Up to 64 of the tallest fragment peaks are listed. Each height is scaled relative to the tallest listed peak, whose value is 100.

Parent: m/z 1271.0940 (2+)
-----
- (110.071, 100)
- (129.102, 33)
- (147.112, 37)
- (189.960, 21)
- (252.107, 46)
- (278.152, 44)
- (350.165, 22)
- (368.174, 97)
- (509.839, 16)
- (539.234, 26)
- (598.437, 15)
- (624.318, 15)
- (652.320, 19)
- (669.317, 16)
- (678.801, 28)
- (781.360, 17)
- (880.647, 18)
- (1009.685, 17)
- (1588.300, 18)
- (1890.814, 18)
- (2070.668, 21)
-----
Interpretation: MVHNGIEYGDMQLIAEAYDIMK
Est. probability: 0.90
Elemental formula: C111H173N27O35S3 | Calculated monoisotopic mass: 2540.1750 Da | Precursor error: -0.6 ppm | Protein match: 6-phosphogluconate dehydrogenase, decarboxylating (DASC09_037920, A0AAV5QPG0) | Residues: 186-207 | Residues whose order the peaks leave open: M1-H3, N4-G5, Y8-A17, Y18-I20
Fragment assignments:
- Imm-H, 110.071
- y1-18, 129.102
- y1, 147.112
- int(HN), 252.107
- y2, 278.152
- b3-18, 350.165
- b3, 368.174
- b5, 539.234
- b6, 652.320
- y5, 669.317
- b7, 781.360

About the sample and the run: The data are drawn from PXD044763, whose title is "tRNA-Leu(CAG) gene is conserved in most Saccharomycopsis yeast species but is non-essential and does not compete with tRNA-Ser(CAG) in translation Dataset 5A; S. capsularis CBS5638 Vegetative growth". Sample organism: Saccharomycopsis capsularis. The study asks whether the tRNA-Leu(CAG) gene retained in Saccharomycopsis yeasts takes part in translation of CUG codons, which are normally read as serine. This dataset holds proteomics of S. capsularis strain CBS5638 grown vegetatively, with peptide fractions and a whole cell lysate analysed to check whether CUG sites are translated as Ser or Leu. Digested with trypsin. The instrument used was Q Exactive. The software merged each recognised isotope cluster into one peak at charge 1.